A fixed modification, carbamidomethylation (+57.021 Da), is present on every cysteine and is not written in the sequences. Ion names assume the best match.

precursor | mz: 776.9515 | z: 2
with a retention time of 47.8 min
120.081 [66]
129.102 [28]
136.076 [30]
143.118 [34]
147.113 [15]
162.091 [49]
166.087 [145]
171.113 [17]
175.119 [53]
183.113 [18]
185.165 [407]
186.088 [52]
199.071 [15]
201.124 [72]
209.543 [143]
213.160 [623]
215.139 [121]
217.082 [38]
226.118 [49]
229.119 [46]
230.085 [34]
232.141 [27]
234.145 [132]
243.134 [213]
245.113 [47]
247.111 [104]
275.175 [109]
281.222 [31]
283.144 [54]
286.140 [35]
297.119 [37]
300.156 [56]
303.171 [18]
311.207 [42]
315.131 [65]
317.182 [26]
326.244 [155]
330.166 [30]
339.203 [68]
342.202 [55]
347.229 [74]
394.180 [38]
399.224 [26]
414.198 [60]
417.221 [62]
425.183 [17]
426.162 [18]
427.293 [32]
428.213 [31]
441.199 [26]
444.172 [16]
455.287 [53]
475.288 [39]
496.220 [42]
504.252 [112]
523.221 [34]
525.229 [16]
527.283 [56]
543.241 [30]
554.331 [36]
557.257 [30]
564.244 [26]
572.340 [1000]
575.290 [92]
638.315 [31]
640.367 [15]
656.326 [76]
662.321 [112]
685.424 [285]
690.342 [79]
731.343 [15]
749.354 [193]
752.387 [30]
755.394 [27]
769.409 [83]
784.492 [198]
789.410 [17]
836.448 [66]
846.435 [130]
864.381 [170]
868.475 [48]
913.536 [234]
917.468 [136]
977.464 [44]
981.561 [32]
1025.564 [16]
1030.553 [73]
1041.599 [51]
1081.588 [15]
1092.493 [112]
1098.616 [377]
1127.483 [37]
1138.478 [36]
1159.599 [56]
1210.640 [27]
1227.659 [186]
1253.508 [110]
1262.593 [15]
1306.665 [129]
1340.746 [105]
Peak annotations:
147.113,y1+
234.145,y2+
347.229,y3+
475.288,y5+
572.340,y6+
685.424,y7+
784.492,y8+
913.536,y9+
1041.599,y10+
1098.616,y11+
1227.659,y12+
1340.746,y13+
213.160,b2+
326.244,b3+
455.287,b4+
640.367,b6+
769.409,b7+
868.475,b8+
981.561,b9+
129.102,y1-H2O+
554.331,y6-H2O+
1081.588,y11-NH3+
1210.640,y12-NH3+
752.387,b7-NH3+
185.165,a2+
427.293,a4+
183.113,int. IS-H2O
186.088,int. GQ
201.124,int. IS
215.139,int. LE-CO
226.118,int. PGA
229.119,int. EV
243.134,int. LE
297.119,int. EGQ-H2O
300.156,int. LEG
315.131,int. EGQ
339.203,int. LPGA
342.202,int. VLE
399.224,int. VLEG
414.198,int. GQEV
428.213,int. LEGQ
444.172,int. EGQE
Potential peptides:
1. LVLEGQEVLPGAISK, confident
Modifications: none | Formula: C70H121N17O22 | Monoisotopic mass: 1551.8872 Da | Error: +0.8 ppm | Explained intensity: 61% | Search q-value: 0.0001 | Protein's organism: Synechocystis sp. | Order not shown by the fragments: L1-V2, G11-A12

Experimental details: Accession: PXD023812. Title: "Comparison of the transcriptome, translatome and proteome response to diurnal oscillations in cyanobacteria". Sample from Synechocystis sp. PCC 6803 substr. GT-I. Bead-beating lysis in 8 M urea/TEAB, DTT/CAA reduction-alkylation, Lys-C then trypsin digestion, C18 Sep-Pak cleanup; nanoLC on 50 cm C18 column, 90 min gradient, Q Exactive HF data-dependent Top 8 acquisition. Recorded for this sample: strain: PCC 6803 substrain GT-I; material: cells; medium: BG-11; setting: turbidostat photobioreactor, artificial day-night light regime, 7% CO2. Protein cleavage by trypsin. Setup: Q Exactive HF, HCD.